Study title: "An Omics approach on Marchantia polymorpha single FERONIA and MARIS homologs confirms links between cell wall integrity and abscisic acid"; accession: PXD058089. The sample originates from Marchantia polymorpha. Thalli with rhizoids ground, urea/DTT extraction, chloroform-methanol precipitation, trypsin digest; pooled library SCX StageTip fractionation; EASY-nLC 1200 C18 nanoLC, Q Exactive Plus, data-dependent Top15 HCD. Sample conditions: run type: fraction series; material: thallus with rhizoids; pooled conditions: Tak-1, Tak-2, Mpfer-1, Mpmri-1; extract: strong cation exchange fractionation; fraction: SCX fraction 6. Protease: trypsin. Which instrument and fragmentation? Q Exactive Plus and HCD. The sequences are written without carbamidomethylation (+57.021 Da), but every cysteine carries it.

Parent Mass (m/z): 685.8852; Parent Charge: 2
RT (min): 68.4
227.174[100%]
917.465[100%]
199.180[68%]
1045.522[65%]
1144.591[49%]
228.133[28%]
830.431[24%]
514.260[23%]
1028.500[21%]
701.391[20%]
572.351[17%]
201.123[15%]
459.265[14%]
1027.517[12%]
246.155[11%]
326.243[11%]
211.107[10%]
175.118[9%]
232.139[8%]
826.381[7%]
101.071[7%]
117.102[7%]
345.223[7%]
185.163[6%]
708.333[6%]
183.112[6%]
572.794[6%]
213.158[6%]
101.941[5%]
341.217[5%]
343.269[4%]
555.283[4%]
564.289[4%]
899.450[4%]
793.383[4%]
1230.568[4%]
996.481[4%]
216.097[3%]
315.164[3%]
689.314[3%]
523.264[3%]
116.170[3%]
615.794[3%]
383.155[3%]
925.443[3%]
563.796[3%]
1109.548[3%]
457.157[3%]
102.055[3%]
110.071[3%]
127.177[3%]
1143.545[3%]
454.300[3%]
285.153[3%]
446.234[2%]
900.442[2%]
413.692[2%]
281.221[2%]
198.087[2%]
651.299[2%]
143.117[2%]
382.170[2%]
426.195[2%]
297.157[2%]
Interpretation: LLVQSEELNVAR (99%)
PTMs: none
Molecular formula: C59H103N17O20
Precursor error: -0.5 ppm
Matched intensity: 83%
Backbone bonds with an ion: 10 of 11
Neutral mass: 1369.756 Da
Identified fragments:
mz,ion
101.071,immonium Q
102.055,immonium E
175.118,y1
185.163,int. LV-28
198.087,int. QS-18
199.180,a2
213.158,int. LV
216.097,int. QS
227.174,b2
228.133,int. VQ
246.155,y2
285.153,int. NVA
297.157,int. VQS-18
315.164,int. VQS
326.243,b3
341.217,int. LVQ
345.223,y3
454.300,b4
459.265,y4
514.260,y9-18(2+)
523.264,y9(2+)
563.796,y10-18(2+)
564.289,y10-17(2+)
572.351,y5
572.794,y10(2+)
701.391,y6
830.431,y7
899.450,y8-18
900.442,y8-17
917.465,y8
1027.517,y9-18
1028.500,y9-17
1045.522,y9
1144.591,y10